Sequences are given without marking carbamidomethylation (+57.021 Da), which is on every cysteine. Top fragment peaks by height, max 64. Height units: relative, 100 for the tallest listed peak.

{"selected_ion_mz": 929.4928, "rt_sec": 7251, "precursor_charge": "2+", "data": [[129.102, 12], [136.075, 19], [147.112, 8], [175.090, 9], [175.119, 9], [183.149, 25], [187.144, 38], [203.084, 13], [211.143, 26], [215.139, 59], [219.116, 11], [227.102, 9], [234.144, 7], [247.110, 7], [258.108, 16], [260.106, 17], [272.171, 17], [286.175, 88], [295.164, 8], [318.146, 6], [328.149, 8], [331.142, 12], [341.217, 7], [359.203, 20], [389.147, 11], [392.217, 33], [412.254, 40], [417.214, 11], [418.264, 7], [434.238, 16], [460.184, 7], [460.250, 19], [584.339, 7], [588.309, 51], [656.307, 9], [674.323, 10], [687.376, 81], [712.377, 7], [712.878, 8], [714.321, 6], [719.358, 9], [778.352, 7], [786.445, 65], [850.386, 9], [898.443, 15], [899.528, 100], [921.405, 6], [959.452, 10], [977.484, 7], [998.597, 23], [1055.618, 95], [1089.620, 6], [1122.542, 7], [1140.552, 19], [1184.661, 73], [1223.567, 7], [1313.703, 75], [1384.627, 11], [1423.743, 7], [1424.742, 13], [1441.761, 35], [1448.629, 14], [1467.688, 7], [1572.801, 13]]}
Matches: no reliable match
Observed mass: 1856.971 Da

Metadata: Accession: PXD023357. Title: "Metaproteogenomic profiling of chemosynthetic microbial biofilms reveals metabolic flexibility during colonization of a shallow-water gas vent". The sample: organism: microbial mat metagenome (Epsilon- and Gammaproteobacteria); material: filamentous microbial biofilm; setting: shallow-water marine gas vent, about 3 m depth; extract: total protein, Laemmli buffer and urea, in-gel trypsin digest; method: label-free nanoLC-MS/MS, C18, Q Exactive HF, data-dependent acquisition. Proteins were digested with trypsin.